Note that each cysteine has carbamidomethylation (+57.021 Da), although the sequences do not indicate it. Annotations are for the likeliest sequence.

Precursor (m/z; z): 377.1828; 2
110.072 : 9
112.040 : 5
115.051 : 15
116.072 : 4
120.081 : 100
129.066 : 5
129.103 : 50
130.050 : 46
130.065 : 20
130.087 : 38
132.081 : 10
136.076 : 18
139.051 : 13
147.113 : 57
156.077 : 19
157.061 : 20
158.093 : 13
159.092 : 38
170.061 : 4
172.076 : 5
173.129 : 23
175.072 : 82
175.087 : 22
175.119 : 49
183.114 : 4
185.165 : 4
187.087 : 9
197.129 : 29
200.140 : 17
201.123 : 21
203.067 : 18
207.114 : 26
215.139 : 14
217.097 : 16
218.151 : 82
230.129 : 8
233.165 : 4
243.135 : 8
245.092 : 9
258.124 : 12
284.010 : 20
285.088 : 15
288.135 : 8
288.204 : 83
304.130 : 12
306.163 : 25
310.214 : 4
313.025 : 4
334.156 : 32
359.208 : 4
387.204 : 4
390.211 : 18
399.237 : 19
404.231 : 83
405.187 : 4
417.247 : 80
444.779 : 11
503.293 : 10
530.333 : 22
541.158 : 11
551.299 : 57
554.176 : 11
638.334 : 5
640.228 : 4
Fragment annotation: 120.081 imm(F); 129.103 y(1)-H2O; 130.087 y(1)-NH3; 147.113 y(1); 159.092 imm(W); 175.072 a(2); 200.140 y(2)-H2O; 201.123 y(2)-NH3; 203.067 b(2); 218.151 y(2); 387.204 y(3)-NH3; 404.231 y(3); 551.299 y(4); 638.334 y(5)
Putative peptide: DSFWAK (0.99)
Modified residues: none
Chemical formula: C36H48N8O10
Monoisotopic mass: 752.3493 Da
Species: Homo sapiens
Observed mass: 752.351 Da
Order taken from the database: none

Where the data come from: Species sampled: Homo sapiens. The enzyme used for digestion was trypsin. Ion dissociation was performed by HCD.